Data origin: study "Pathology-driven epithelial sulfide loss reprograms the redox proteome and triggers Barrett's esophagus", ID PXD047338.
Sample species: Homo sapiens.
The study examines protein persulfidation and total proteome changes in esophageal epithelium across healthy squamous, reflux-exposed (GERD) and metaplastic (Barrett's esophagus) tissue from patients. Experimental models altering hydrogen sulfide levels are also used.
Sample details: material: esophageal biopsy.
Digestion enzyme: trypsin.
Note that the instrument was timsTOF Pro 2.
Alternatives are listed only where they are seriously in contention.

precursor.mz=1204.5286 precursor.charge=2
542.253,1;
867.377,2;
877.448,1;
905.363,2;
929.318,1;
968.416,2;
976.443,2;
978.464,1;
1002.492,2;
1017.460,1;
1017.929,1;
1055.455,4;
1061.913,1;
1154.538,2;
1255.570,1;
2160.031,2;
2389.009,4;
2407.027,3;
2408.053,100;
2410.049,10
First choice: SSLSGQSSM[Oxidation]SGQTVSTTDSSTSNR
Assignment confidence: 60%
Fragment ions: 542.253 -> b(6)-H2O | 867.377 -> y(8) | 1055.455 -> y(10) | 1255.570 -> y(12) | 2408.053 -> p